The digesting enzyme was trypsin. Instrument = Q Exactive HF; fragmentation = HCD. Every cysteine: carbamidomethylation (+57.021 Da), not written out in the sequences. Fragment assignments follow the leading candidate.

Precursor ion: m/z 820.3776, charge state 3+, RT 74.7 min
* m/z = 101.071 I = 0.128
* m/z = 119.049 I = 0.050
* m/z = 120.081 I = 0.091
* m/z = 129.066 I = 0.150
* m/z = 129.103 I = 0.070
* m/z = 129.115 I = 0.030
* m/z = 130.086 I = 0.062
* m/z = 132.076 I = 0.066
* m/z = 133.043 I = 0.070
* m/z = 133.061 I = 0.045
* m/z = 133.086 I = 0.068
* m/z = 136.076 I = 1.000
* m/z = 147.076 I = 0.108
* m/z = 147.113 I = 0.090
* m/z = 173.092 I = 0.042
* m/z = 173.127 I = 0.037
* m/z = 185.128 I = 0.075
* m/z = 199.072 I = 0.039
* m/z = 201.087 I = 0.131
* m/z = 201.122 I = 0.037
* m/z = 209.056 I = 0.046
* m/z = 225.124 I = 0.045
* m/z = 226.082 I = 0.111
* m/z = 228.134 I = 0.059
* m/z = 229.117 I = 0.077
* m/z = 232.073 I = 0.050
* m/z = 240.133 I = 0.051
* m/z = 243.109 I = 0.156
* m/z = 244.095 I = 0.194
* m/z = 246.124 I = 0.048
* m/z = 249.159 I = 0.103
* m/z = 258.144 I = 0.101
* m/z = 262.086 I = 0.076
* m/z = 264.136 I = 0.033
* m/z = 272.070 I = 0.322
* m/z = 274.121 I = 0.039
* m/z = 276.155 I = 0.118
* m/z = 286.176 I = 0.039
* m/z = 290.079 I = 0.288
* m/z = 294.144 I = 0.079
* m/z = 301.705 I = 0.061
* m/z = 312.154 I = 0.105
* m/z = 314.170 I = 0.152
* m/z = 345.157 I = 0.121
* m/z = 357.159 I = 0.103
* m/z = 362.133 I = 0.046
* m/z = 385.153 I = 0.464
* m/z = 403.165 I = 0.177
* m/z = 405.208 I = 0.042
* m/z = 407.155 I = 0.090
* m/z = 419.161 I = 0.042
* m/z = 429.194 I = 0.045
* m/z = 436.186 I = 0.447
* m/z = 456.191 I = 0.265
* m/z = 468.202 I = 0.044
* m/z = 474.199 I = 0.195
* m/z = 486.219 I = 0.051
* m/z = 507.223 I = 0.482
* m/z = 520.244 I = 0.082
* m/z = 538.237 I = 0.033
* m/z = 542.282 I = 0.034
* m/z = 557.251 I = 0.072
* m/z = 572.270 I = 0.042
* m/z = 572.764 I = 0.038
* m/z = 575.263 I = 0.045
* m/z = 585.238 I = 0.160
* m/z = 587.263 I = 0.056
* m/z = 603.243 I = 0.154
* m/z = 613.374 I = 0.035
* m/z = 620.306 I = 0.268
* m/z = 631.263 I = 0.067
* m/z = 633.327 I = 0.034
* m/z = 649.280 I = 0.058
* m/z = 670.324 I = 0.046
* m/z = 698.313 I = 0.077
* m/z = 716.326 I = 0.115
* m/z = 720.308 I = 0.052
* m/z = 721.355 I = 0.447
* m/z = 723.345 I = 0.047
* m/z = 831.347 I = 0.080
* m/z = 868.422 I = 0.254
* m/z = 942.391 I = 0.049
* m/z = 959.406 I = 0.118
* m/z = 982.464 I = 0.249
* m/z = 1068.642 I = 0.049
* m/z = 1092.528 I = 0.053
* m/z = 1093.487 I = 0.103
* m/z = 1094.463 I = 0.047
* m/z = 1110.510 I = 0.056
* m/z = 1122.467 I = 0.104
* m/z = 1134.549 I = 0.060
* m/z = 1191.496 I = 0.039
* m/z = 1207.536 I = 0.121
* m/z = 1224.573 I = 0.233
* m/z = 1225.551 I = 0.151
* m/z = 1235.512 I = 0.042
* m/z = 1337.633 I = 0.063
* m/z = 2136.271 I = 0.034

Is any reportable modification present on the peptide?
Nope.

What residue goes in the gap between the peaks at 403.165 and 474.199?
The peaks are 71.034 apart, matching alanine (A) with residue mass 71.037.

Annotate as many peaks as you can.
- 136.076: Imm-Y
- 507.223: y4
- 385.153: b3-H2O
- 436.186: y3
- 721.355: y6
- 272.070: b2-H2O
- 290.079: b2
- 620.306: y5
- 456.191: b4-H2O
- 868.422: y7
- 982.464: y8
- 1224.573: y10
- 474.199: b4
- 403.165: b3
- 585.238: b5-H2O
- 243.109: int NQ
- 603.243: b5
- 314.170: int LAE
- 201.087: int AE
- 101.071: Imm-Q
- 345.157: int CLA
- 1207.536: y10-NH3
- 959.406: b8
- 276.155: y2
- 716.326: b6
- 1122.467: b9
- 1093.487: y9-NH3
- 258.144: y2-H2O
- 120.081: Imm-F
- 147.113: y1
- 407.155: int DQY
- 831.347: b7
- 229.117: int LD
- 698.313: b6-H2O
- 262.086: a2
- 185.128: int LA
- 133.043: Imm-C(cam)
- 129.103: y1-H2O
- 1337.633: y11
- 130.086: y1-NH3
- 228.134: int IN
- 1110.510: y9
- 486.219: int ELDQ
- 232.073: int AC
- 942.391: b8-NH3
- 246.124: int CL-CO
- 429.194: int AELD
- 173.092: int AE-CO
- 419.161: y3-NH3
- 286.176: int TLA
- 274.121: int CL
- 201.122: int LD-CO

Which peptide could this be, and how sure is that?
ECLAELDQYINQNFTLACEK
ID confidence: almost certain

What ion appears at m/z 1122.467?
m/z 1122.467 = b9; the first 9 residues (ECLAELDQY), charge 1+.

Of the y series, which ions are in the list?
y1, y2, y3, y4, y5, y6, y7, y8, y9, y10 and y11.

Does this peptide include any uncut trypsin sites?
It has none.